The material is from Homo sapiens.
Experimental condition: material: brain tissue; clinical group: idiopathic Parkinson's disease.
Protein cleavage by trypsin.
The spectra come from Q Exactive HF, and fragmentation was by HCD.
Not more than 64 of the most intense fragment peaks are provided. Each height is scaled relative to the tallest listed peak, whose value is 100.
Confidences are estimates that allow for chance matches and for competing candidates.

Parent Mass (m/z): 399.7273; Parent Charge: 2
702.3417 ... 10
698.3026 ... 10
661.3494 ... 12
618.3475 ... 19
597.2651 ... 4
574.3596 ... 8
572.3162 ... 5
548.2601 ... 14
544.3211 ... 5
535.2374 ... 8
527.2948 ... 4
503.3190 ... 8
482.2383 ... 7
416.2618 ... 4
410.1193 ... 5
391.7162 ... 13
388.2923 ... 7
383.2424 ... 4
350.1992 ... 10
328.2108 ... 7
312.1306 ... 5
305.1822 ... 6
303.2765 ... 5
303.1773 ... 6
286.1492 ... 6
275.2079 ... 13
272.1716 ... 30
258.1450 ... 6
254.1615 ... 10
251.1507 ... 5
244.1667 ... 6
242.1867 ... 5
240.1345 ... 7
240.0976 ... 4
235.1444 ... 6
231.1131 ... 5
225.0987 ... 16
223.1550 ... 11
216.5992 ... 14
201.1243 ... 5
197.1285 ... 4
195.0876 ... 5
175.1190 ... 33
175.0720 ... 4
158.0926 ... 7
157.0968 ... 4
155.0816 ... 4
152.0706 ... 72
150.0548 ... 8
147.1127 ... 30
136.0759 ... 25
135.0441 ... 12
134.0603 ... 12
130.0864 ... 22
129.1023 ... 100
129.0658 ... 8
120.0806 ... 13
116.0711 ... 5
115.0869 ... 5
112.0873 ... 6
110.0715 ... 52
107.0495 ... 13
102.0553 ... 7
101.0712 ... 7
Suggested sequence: HSDLAKK (40%); SHSIVQK (20%); anything else (40%)
Different peptides fit this precursor.
Fragment matches for the leading candidate:
y1 +K: 147.1127
y2 +K: 275.2079
y5 +DLA: 574.3596
b2 +HS: 225.0987
y1-H2O: 129.1023
y1-NH3: 130.0864
a3: 312.1306
immonium H: 110.0715